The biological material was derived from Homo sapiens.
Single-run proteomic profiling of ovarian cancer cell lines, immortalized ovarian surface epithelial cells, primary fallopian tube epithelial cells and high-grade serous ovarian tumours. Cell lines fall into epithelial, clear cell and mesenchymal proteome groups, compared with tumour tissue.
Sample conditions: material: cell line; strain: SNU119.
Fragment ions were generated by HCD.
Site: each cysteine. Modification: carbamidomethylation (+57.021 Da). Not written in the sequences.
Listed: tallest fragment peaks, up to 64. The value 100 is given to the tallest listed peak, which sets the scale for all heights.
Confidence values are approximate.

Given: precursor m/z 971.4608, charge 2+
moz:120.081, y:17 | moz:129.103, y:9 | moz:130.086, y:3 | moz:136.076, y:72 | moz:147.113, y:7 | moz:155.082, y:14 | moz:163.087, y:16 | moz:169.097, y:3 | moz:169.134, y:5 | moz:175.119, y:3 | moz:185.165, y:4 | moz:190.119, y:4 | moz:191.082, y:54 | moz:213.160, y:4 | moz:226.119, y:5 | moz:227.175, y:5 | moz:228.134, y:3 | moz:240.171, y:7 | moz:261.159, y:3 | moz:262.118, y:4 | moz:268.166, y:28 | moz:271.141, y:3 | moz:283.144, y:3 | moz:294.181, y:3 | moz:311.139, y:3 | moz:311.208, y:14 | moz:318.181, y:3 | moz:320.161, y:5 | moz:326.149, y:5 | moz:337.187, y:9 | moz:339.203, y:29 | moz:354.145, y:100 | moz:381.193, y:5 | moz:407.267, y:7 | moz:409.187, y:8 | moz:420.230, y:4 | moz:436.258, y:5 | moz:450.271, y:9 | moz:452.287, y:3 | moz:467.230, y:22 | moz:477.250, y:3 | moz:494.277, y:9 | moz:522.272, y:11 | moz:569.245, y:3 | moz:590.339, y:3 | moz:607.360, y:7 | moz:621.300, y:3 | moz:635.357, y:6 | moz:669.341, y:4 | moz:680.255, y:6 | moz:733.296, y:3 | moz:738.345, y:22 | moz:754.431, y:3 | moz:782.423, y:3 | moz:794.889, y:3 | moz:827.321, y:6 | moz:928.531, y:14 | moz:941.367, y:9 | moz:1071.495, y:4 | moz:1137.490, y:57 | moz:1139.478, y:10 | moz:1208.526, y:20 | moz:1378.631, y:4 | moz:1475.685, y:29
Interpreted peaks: 354.145 = b2; 136.076 = imm. Y; 1137.490 = y9; 191.082 = b1; 1475.685 = y13; 339.203 = PGLA internal; 268.166 = LPG internal; 738.345 = y13 2+; 467.230 = b3; 1208.526 = y10; 120.081 = imm. F; 163.087 = a1; 155.082 = PG internal; 941.367 = y7; 129.103 = y1-H2O; 147.113 = y1; 827.321 = y6; 680.255 = y5; 326.149 = a2; 436.258 = PGLAP internal; 262.118 = NF internal; 1378.631 = y12; 569.245 = y9 2+; 733.296 = PVNFCD internal; 130.086 = y1-NH3; 169.097 = AP internal; 794.889 = y14 2+; 621.300 = b5
ID: [Carbamyl]-FYLPGLAPVNFCDEEK, probability 0.99
Modifications: carbamylation on the N-terminus; Calculated mass: 1940.8979 Da; Matched intensity: 73%; Protein: Transmembrane 9 superfamily member 2 (TM9SF2, Q99805); Species: Homo sapiens